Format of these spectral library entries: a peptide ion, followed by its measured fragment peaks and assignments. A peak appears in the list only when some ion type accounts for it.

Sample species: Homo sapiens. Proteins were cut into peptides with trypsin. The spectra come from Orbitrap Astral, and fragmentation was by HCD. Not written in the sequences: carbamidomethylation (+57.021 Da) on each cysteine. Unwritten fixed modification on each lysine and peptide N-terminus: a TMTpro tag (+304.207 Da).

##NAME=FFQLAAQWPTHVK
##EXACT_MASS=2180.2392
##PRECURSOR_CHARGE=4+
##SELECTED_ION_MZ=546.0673
m/z (Th), Relative intensity, Annotation
120.080, 999, F immonium
344.231, 448, y3 2+
443.274, 529, y5 2+
451.320, 456, y1
452.283, 483, b1
599.347, 612, b2
840.490, 398, b4
Est. probability: 99%

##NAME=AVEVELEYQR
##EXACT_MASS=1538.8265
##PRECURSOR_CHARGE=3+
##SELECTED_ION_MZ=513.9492
m/z (Th), Relative intensity, Annotation
136.076, 84, Y immonium
175.119, 130, y1
201.122, 70, int. VE-CO
229.118, 60, int. VE
243.134, 94, int. EL
286.150, 83, y2-NH3
292.129, 108, int. YQ
303.176, 87, y2
376.250, 371, b1
449.214, 96, y3-NH3
466.239, 410, y3
475.319, 349, b2
576.368, 197, a3
577.272, 56, y4-H2O
595.282, 428, y4
604.361, 999, b3
703.430, 352, b4
708.366, 501, y5
819.400, 124, y6-H2O
832.474, 187, b5
837.411, 323, y6
936.474, 64, y7
Est. probability: 99%